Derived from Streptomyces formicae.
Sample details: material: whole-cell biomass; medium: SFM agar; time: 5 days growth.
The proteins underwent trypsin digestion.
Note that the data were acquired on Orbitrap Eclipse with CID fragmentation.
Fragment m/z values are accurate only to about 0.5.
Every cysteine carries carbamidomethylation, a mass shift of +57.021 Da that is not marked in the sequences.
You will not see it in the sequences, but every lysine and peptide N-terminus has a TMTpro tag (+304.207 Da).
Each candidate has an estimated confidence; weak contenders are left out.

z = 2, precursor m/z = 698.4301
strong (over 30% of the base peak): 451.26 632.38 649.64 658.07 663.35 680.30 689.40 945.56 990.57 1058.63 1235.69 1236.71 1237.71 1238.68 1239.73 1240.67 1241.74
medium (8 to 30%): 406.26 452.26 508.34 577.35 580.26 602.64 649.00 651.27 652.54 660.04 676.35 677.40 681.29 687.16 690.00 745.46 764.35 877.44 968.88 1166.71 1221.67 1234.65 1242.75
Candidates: {"TLLLAEIYR": 0.99}
Monoisotopic mass: 1394.8458 Da
Mass error: -0.1 ppm
Share of listed intensity explained: 31%
Bond coverage: 8 of 8
Protein: DNA polymerase III epsilon subunit (KY5_2824, A0A291Q889)
Residues: 611-619
Neutral mass: 1394.846 Da
Order not shown by the fragments: none
Peak identities:
y_3	451.26
y_4	580.26
y_5	651.27
y_6	764.35
y_7	877.44
y_8	990.57
b_1	406.26
b_3	632.38
b_4	745.46
b_6	945.56
b_7	1058.63
b_8	1221.67
precursor-18^2+	689.40
y_3 iso1	452.26